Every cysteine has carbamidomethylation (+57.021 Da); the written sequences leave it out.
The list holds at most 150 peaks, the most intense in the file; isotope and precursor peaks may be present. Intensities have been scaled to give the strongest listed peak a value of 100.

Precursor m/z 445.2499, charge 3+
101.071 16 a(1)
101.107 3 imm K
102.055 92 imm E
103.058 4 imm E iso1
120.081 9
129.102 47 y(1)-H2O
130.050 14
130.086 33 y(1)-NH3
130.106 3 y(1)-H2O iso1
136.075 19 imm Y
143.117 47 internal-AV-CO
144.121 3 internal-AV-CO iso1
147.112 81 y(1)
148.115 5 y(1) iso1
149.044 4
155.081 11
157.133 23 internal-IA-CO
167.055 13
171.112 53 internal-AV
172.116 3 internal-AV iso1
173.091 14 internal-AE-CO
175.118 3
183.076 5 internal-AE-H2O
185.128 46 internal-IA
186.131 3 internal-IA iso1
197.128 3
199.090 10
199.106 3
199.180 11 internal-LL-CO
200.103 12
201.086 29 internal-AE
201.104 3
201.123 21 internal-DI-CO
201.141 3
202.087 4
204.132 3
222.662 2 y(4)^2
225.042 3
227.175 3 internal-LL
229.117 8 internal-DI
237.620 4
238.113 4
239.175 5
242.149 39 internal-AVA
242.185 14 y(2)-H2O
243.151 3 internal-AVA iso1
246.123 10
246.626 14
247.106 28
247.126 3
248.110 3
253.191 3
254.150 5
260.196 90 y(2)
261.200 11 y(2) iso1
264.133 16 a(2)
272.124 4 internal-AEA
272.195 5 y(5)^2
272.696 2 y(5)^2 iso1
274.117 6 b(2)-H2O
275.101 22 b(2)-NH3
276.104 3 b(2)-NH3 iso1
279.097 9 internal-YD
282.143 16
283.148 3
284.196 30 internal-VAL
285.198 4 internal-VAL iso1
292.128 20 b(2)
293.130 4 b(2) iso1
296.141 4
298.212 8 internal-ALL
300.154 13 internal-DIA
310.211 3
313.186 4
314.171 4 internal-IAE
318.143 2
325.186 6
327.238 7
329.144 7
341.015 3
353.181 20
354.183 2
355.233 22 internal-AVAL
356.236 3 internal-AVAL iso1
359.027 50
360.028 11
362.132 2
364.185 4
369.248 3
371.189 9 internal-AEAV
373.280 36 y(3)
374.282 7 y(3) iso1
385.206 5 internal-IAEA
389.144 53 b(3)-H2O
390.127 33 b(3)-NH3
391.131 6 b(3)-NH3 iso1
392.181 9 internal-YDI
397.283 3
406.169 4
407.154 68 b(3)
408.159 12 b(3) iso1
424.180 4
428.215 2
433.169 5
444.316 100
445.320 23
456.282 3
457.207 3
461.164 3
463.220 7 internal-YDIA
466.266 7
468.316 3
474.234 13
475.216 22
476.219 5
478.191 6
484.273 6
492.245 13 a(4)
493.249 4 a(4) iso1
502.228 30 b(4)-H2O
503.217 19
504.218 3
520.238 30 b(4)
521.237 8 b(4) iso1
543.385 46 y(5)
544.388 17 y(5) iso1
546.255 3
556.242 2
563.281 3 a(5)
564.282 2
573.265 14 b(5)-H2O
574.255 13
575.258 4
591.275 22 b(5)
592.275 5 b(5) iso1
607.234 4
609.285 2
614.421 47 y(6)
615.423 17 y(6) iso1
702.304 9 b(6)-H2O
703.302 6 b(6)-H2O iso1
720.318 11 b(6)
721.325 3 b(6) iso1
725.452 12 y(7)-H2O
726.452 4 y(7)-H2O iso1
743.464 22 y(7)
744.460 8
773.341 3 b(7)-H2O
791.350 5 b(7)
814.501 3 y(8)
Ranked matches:
  QYDIAEAVALLK: almost certain, 99%
PTMs: none; Molecular formula: C61H100N14O19; Calculated monoisotopic mass: 1332.7289 Da; Precursor error: -0.8 ppm; Intensity explained: 71%; Bonds covered: 10 of 11; Neutral mass: 1332.728 Da

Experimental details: The proteins had been digested by trypsin. Measured on Q Exactive HF (HCD).